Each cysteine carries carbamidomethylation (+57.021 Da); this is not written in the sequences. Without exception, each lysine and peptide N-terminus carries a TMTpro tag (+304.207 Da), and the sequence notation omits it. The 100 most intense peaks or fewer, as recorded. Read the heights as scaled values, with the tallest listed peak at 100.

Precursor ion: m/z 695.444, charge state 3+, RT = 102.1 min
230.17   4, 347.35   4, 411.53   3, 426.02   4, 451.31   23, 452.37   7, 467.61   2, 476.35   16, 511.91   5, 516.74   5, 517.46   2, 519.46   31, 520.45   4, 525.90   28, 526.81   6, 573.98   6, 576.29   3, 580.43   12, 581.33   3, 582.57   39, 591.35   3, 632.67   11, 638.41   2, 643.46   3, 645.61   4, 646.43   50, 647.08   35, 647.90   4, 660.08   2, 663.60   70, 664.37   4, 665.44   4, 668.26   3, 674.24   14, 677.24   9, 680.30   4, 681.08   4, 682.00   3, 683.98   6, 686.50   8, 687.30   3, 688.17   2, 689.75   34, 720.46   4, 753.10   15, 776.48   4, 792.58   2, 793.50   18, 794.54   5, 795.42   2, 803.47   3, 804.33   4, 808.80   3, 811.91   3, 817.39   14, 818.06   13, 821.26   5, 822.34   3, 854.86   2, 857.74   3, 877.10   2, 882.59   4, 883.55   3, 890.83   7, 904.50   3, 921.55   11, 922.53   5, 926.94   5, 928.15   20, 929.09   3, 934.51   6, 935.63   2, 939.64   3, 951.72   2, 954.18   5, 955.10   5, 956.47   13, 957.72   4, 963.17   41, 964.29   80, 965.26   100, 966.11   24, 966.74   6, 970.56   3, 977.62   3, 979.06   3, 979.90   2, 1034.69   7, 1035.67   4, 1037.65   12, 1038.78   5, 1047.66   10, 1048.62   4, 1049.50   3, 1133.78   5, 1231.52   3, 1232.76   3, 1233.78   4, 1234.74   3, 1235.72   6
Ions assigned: y_1+ = 451.31, y_1+ M+1 = 452.37, b_3++ = 476.35, b_4++ = 525.90, y_2+ = 580.43, y_2+ M+1 = 581.33, b_5++ = 582.57, b_6++ = 646.43, y_9++ = 674.24, p-H2O+++ = 689.75, b_8++ = 753.10, y_4+ = 793.50, y_4+ M+1 = 794.54, b_9++ = 817.39, y_5+ = 921.55, y_5+ M+1 = 922.53, b_3+ = 951.72, y_6+ = 1034.69, y_6+ M+1 = 1035.67, y_7+ = 1133.78
Call: KITVLQVNEK (prob. 0.99)
PTMs: only the fixed ones
Molecular formula: C76[13C]21H169N17[15N]6O25
Matched intensity: 30%
Cleavages seen: 7 of 9
Measured neutral mass: 2083.310 Da

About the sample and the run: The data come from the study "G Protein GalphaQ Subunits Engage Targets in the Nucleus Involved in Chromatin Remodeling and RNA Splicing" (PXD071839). Sample organism: Homo sapiens. Proximity labeling screen to identify signaling partners of the G protein alpha subunit Galphaq in HEK293A cells using TurboID fused to wild-type or constitutively active (Q209L) Galphaq, with a plasma membrane-targeted TurboID-CaaX as a non-specific control, each in triplicate. Biotinylated proteins were captured by streptavidin and quantified by TMT10plex multiplexed LC-MS/MS. Sample details: strain: HEK293A; material: cells; extract: streptavidin pulldown of biotinylated proteins; multiplexed conditions: Galphaq(Q209L)-TurboID, Galphaq(wild type)-TurboID, TurboID-CaaX control. The proteins had been digested by trypsin. The instrument was Orbitrap Fusion, and the fragmentation method was CID. Fragments were measured at unit resolution, so match them within 0.5 m/z.